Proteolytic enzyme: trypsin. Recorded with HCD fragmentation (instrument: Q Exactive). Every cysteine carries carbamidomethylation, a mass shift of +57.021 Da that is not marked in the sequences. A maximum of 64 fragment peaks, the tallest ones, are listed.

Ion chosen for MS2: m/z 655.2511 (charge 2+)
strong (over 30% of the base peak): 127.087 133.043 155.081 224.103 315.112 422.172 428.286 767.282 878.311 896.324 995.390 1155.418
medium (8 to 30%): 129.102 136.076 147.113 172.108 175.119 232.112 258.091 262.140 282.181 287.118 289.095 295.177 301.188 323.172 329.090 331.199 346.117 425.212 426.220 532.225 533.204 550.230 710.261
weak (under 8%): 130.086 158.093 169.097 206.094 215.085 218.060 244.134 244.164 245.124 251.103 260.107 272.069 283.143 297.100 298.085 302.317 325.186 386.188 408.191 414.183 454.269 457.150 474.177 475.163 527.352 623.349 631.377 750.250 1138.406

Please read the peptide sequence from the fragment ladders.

With a charge of 2+, the precursor at m/z 655.2511 amounts to 1308.488 Da as a neutral molecule.

y ladder, read from the C-terminal end, beginning with water plus a proton (19.018):
y1 147.113: +128.095 = K
y2 262.140: +115.027 = D
y3 422.172: +160.032 = C(+57.02)
y4 550.230: +128.058 = Q
y5 710.261: +160.031 = C(+57.02)
y6 767.282: +57.021 = G
y7 896.324: +129.042 = E
y8 995.390: +99.066 = V
y9 1155.418: +160.028 = C(+57.02)
Delta mass, final y ion to intact peptide (MH+): 154.08 = tentatively G + P, order unknown

b-ion ladder, read starting at the N-terminus, from a single proton (1.007):
b2 155.081: +154.074 = tentatively G + P, order unknown
b3 315.112: +160.031 = C(+57.02)
b4 414.183: +99.071 = V

That gives [154.074 Da]CVEGCQCDK; these steps do not settle the rest.

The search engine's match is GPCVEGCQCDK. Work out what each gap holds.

GP weighs 154.074, for the gap of 154.074.
Total: 1308.490 Da calculated, 1308.488 Da from the precursor.

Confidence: confident, 99%
Fragment annotation:
mz,ion
127.09,a2+
129.10,y1-H2O+
130.09,y1-NH3+
133.04,immonium C(cam)
147.11,y1+
155.08,b2+
218.06,internal-GC
232.11,internal-CV-CO
258.09,internal-PC
260.11,internal-CV
262.14,y2+
287.12,a3+
289.10,internal-CQ
297.10,b3-H2O+
315.11,b3+
346.12,internal-GCQ
386.19,a4+
414.18,b4+
422.17,y3+
475.16,internal-EGCQ
532.23,y4-H2O+
533.20,y4-NH3+
550.23,y4+
710.26,y5+
750.25,y6-NH3+
767.28,y6+
878.31,y7-H2O+
896.32,y7+
995.39,y8+
1138.41,y9-NH3+
1155.42,y9+